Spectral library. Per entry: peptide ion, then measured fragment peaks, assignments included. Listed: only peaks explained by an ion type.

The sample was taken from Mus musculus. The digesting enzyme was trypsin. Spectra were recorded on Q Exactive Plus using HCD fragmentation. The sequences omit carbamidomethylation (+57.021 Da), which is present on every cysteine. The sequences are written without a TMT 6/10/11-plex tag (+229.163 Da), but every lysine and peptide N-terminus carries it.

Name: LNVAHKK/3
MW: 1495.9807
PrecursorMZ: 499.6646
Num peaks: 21
110.0712 15 immonium H
230.1693 100 whole tag
315.2578 11 a1
343.2529 14 b1
367.2690 5 y2++
376.2740 22 y1
435.7982 9 y3++
457.2955 14 b2
471.3163 11 y4++
520.8486 3 y5++
528.3680 6 a3
556.3639 10 b3
561.3610 4 b6++
569.3577 3 y6-NH3++
577.8716 17 y6++
627.3992 11 b4
733.5267 4 y2
736.4624 3 a5
764.4565 5 b5
870.5847 4 y3
941.6251 4 y4
Assignment confidence: 99%

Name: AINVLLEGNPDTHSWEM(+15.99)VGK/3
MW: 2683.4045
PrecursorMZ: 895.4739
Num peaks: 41
110.0714 84 immonium H
159.0911 8 immonium W
211.1183 8 int. TH-CO
213.0863 19 int. PD
225.0974 14 int. HS
230.1695 100 whole tag
239.1130 22 int. TH
243.1331 11 int. LE
273.2115 18 a1
296.1228 7 int. PDT-H2O
301.2063 42 b1
314.1334 16 int. PDT
326.1449 9 int. THS
327.2018 7 int. INV
376.2745 62 y1
386.2953 7 a2
414.2900 25 b2
433.2959 63 y2
528.3331 52 b3
532.3640 38 y3
599.4062 19 a4
615.4014 41 y4-CH4SO
627.4008 70 b4
679.3994 9 y4
740.4842 70 b5
744.4429 31 y5-CH4SO
802.4327 7 b13++
808.4403 9 y5
836.9435 8 b14-H2O++
837.4427 10 b14-NH3++
853.5676 32 b6
874.1382 11 precursor-CH4SO+++
874.4741 26 precursor-CH4SO+++ M+1
930.5220 31 y6-CH4SO
982.6105 22 b7
994.5169 10 y6
1017.5525 36 y7-CH4SO
1039.6309 12 b8
1081.5505 13 y7
1153.6754 26 b9
1365.7518 10 b11
Assignment confidence: 99%

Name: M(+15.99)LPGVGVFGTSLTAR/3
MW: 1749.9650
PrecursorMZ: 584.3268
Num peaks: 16
120.0805 58 immonium F
175.1181 23 y1
230.1690 100 whole tag
347.2022 4 y3
377.2041 9 b1
426.2886 11 b2-CH4SO
460.2851 8 y4
490.2877 20 b2
547.3184 10 y5
644.3602 26 b4
648.3632 7 y6
705.3827 25 y7
736.4551 14 b6-CH4SO
743.4227 10 b5
800.4501 30 b6
852.4516 25 y8
Assignment confidence: 99%

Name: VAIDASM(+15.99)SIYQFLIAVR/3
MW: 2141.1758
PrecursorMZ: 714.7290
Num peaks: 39
120.0804 20 immonium F
136.0751 56 immonium Y
158.0917 12 y1-NH3
171.1119 7 int. AV
175.1181 66 y1
217.0631 36 int. SM(+15.99)-H2O
230.1690 22 whole tag
233.1632 7 int. FL-CO
235.0733 12 int. SM(+15.99)
257.1595 10 y2-NH3
261.1584 9 int. FL
274.1858 14 y2
276.1324 7 int. QF
292.1275 37 int. YQ
301.2427 6 a1
328.1958 11 y3-NH3
329.2366 16 b1
345.2227 39 y3
389.2162 11 int. QFL
400.2737 37 b2
439.1951 19 int. YQF
458.3062 29 y4
513.3572 34 b3
571.3894 25 y5
628.3836 100 b4
699.4203 65 b5
718.4572 48 y6
758.4561 5 a6
768.4403 46 b6-H2O
786.4524 41 b6
829.4883 11 y7-NH3
846.5146 32 y7
933.4852 8 b7
956.5198 6 b8-CH4SO
1002.5056 26 b8-H2O
1009.5770 80 y8
1020.5149 13 b8
1122.6602 8 y9
1209.6954 14 y10
Assignment confidence: 99%

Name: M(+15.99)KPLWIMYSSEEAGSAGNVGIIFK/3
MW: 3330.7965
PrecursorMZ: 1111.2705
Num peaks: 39
136.0753 14 immonium Y
159.0912 9 immonium W
230.1695 90 whole tag
376.2744 75 y1
472.8027 13 b4++
523.3427 100 y2
565.8419 39 b5++
622.3834 46 b6++
636.4269 75 y3
670.4627 18 b2-CH4SO
687.9037 35 b7++
688.4045 40 b7++ M+1
734.4598 11 b2
749.5090 16 y4
769.4346 17 b8++
769.9349 21 b8++ M+1
806.5302 79 y5
812.9502 9 b9++
813.4517 16 b9++ M+1
847.9614 9 b10-NH3++
880.5982 8 b4-CH4SO
905.5986 21 y6
912.4822 11 b11-NH3++
920.9868 8 b11++
921.4865 15 b11++ M+1
985.5058 11 b12++
986.0077 22 b12++ M+1
1019.6423 9 y7
1066.6766 12 b5-CH4SO
1076.6630 27 y8
1130.6725 9 b5
1147.6996 11 y9
1179.7639 10 b6-CH4SO
1234.7333 8 y10
1291.7537 15 y11
1310.8015 8 b7-CH4SO
1311.8053 8 b7-CH4SO M+1
1362.7922 8 y12
1363.7963 8 y12 M+1
Assignment confidence: 99%

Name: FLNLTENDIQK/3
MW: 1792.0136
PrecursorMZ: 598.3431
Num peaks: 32
102.0551 11 immonium E
120.0806 3 immonium F
202.0810 3 int. ND-CO
203.1019 8 int. TE-CO
213.0858 3 int. TE-H2O
230.0764 11 int. ND
230.1693 55 whole tag
231.0966 8 int. TE
244.1560 7 y2-NH3++
341.1078 10 int. END-H2O
349.2417 7 a1
359.1181 5 int. END
376.2742 69 y1
377.2373 30 b1
460.1647 5 int. TEND
486.3232 11 y2-H2O
487.3051 30 y2-NH3
490.3208 29 b2
504.3324 100 y2
576.3681 6 a3
592.3345 6 precursor-H2O+++
604.3632 87 b3
617.4161 24 y3
689.4521 14 a4
717.4466 42 b4
732.4414 10 y4
800.4839 12 b5-H2O
818.4935 17 b5
846.4832 8 y5
947.5347 9 b6
1159.5831 4 b8-NH3
1176.6075 13 b8
Assignment confidence: 99%